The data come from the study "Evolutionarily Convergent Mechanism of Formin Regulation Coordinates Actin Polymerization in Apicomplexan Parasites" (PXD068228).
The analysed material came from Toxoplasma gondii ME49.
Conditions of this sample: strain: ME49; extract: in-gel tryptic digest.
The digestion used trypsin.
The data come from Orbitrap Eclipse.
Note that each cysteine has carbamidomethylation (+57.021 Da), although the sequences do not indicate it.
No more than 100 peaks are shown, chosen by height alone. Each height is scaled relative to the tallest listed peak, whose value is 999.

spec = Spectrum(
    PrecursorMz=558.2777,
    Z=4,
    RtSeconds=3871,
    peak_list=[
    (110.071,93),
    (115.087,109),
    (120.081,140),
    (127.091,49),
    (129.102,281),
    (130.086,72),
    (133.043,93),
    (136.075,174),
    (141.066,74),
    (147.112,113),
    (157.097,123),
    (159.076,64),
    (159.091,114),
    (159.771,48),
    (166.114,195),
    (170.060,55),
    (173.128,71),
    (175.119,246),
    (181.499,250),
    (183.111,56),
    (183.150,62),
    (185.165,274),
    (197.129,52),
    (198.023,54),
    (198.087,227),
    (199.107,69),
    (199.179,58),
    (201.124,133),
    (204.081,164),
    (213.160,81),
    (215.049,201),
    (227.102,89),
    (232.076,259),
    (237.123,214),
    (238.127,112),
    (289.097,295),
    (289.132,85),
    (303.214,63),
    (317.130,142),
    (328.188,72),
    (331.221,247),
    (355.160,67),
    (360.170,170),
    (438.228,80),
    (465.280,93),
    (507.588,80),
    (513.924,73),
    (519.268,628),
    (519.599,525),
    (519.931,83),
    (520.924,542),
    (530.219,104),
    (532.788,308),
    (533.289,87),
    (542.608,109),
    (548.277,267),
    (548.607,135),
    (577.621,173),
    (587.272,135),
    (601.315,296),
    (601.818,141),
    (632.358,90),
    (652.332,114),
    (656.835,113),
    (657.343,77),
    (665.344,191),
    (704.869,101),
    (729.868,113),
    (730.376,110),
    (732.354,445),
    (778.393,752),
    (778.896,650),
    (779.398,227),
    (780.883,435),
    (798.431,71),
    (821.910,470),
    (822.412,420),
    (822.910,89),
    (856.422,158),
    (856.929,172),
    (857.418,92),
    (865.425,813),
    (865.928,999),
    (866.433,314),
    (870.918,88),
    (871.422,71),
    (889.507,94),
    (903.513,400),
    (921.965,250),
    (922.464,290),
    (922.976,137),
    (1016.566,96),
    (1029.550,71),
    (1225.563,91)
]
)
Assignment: ACGVLSSPEQHGPGFLFDRR
Estimated confidence: secure, 99%
Competing matches: -
Chemical formula: C97H148N30O29S; Species: Toxoplasma gondii; Neutral mass: 2229.082 Da; Order not shown by the fragments: A1-C2, G12-D18
Peak identities: 175.119 is y1, 331.221 is y2, 166.114 is y2 2+, 532.788 is y9 2+, 601.315 is y10 2+, 665.344 is y11 2+, 729.868 is y12 2+, 778.393 is y13 2+, 519.268 is y13 3+, 821.910 is y14 2+, 548.277 is y14 3+, 865.425 is y15 2+, 921.965 is y16 2+, 232.076 is b2, 289.097 is b3, 656.835 is y11-NH3 2+, 856.422 is y15-H2O 2+, 204.081 is a2, 129.102 is GV-CO internal, 157.097 is GV internal, 173.128 is LS-CO internal, 185.165 is VL-CO internal, 199.107 is PE-CO internal, 201.124 is LS internal, 213.160 is VL internal, 227.102 is PE internal, 317.130 is CGV internal, 355.160 is PEQ internal, 110.071 is immonium H, 120.081 is immonium F, 133.043 is immonium C(cam), 519.599 is y13 3+ 13C, 519.931 is y13 3+ 13C2, 533.289 is y9 2+ 13C, 548.607 is y14 3+ 13C, 601.818 is y10 2+ 13C, 657.343 is y11-NH3 2+ 13C, 778.896 is y13 2+ 13C, 779.398 is y13 2+ 13C2, 822.412 is y14 2+ 13C, 822.910 is y14 2+ 13C2, 856.929 is y15-H2O 2+ 13C, 865.928 is y15 2+ 13C, 866.433 is y15 2+ 13C2, 922.464 is y16 2+ 13C